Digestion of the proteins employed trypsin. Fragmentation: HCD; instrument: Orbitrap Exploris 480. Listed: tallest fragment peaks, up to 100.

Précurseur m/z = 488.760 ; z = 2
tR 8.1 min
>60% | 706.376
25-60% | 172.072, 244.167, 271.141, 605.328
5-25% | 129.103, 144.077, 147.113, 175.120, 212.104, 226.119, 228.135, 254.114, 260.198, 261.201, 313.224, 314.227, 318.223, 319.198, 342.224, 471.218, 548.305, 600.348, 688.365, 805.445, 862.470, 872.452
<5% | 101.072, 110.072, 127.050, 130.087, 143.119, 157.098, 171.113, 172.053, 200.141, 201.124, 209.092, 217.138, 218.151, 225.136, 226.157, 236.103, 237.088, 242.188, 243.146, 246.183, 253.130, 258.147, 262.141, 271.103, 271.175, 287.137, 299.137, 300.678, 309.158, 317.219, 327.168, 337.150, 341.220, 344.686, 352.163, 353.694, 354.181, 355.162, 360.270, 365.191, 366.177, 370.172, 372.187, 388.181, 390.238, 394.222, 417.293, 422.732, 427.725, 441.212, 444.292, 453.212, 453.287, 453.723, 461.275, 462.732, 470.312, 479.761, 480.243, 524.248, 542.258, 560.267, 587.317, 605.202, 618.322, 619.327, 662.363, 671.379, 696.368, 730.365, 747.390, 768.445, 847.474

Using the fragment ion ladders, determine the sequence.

In neutral form, the 2+ precursor at m/z 488.760 has a mass of 975.505 Da.

The y-ion series, read from the C-terminus, with a start of 19.018 (water plus a proton):
y1 147.113: +128.095 = K
y2 218.151: +71.038 = A
y3 319.198: +101.047 = T
y4 390.238: +71.040 = A
y5 461.275: +71.037 = A
y6 548.305: +87.030 = S
y7 605.328: +57.023 = G
y8 706.376: +101.048 = T
y9 805.445: +99.069 = V
y10 862.470: +57.025 = G
The whole peptide (MH+) lies 114.04 above the last y ion, matching N

We read the b series from the N-terminus, starting from a proton (1.007):
b2 172.072: +171.065 = a gap (could be G + N, in either order)
b3 271.141: +99.069 = V
b4 372.187: +101.046 = T

The sequence assigned to this spectrum is NGVTGSAATAK, and its computed mass is 975.499 Da.

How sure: 0.99
Explained peaks: [(129.103, "y1-H2O"), (130.087, "y1-NH3"), (144.077, "a2"), (147.113, "y1"), (157.098, "GV internal"), (172.072, "b2"), (200.141, "y2-H2O"), (201.124, "y2-NH3"), (218.151, "y2"), (243.146, "a3"), (253.130, "b3-H2O"), (254.114, "b3-NH3"), (258.147, "GVT internal"), (271.141, "b3"), (287.137, "GSAA internal"), (319.198, "y3"), (344.686, "y8-H2O^2+"), (353.694, "y8^2+"), (354.181, "b4-H2O"), (355.162, "b4-NH3"), (372.187, "b4"), (390.238, "y4"), (394.222, "y9-H2O^2+"), (422.732, "y10-H2O^2+"), (461.275, "y5"), (479.761, "prec-H2O^2+"), (480.243, "prec-NH3^2+"), (548.305, "y6"), (587.317, "y7-H2O"), (605.328, "y7"), (688.365, "y8-H2O"), (706.376, "y8"), (805.445, "y9"), (862.470, "y10")]